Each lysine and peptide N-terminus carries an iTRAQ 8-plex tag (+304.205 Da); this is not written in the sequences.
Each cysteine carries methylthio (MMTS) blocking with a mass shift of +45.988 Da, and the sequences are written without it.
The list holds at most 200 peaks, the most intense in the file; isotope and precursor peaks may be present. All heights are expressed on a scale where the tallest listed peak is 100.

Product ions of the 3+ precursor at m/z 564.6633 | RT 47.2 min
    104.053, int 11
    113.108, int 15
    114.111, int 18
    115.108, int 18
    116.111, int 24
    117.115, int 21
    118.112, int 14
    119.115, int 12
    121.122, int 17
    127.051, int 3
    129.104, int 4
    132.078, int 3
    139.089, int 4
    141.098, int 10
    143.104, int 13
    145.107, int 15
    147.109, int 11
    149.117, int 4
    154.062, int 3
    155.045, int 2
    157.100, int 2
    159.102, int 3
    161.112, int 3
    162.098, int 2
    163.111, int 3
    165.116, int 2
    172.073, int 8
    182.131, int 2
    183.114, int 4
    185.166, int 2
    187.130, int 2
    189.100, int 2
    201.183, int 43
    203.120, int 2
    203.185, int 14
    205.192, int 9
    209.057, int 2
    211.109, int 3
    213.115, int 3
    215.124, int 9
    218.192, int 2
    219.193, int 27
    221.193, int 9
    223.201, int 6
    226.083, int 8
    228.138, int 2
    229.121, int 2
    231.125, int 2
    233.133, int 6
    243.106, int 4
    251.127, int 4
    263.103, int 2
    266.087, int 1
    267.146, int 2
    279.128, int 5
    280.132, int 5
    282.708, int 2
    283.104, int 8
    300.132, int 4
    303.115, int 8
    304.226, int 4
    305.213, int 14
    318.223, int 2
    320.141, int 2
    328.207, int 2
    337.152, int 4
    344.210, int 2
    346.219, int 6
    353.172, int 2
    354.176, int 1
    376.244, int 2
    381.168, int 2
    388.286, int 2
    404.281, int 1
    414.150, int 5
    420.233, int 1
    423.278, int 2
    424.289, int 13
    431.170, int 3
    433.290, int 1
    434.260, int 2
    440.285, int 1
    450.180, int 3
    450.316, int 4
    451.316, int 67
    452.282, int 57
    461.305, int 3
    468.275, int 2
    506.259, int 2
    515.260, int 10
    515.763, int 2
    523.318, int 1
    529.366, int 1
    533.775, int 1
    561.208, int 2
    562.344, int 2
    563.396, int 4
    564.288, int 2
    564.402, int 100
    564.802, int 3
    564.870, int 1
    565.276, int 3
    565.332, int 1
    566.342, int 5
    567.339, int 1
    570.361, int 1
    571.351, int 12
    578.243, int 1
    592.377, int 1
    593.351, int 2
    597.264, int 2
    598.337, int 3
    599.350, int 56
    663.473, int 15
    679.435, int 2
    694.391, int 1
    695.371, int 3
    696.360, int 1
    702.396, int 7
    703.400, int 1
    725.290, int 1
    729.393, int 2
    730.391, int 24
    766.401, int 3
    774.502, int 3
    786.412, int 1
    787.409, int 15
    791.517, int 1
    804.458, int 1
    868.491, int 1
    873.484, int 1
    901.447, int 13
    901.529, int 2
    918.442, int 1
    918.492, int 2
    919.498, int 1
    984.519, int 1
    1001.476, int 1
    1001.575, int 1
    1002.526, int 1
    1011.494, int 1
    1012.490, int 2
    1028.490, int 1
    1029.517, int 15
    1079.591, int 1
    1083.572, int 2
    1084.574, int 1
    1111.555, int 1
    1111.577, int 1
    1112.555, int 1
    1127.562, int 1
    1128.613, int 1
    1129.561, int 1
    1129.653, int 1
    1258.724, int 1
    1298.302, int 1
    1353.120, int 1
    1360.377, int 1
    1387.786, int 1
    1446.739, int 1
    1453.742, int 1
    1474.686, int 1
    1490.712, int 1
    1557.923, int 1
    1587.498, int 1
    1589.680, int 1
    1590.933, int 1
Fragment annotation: y1 +K (451.316), y2++ +L (282.708), y3 +V (663.473), y4 +Q (791.517), b1 +F (452.282), b2 +F (599.350), b3 +M (730.391), b4 +G (787.409), b5 +N (901.447), b6 +Q (1029.517), y4-NH3 (774.502), b6-H2O (1011.494), b6-NH3 (1012.490), b7-NH3 (1111.555), a1 (424.289), a2 (571.351), a3 (702.396), internal GN (172.073), internal GNQ (300.132), internal MGN (303.115), internal MGNQ (431.170), internal FMGN (450.180), imm(M) (104.053), cleaved tag (305.213), reporter ion (113.108), reporter ion (114.111), reporter ion (115.108), reporter ion (116.111), reporter ion (117.115), reporter ion (118.112), reporter ion (119.115), reporter ion (121.122), a3 13C (703.400), b7-NH3 13C (1112.555)
Best match: FFMGNQVLK
Match probability: 99%
Modified residues: only the fixed ones; Chemical formula: C65[13C]14H126N18[15N]2O18S; Calculated monoisotopic mass: 1690.9690 Da; Share of listed intensity explained: 49%; Bonds covered: 8 of 8; From protein: X-ray repair cross-complementing protein 5 (XRCC5, P13010); Position in protein: 355-363; Protein's organism: Homo sapiens; Observed mass: 1690.968 Da; Order taken from the database: none

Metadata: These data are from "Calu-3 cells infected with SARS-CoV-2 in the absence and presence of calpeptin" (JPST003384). Origin (species): Homo sapiens. Recorded for this sample: strain: Calu-3; material: cells. The enzyme used for digestion was trypsin. Data acquired on TripleTOF 5600.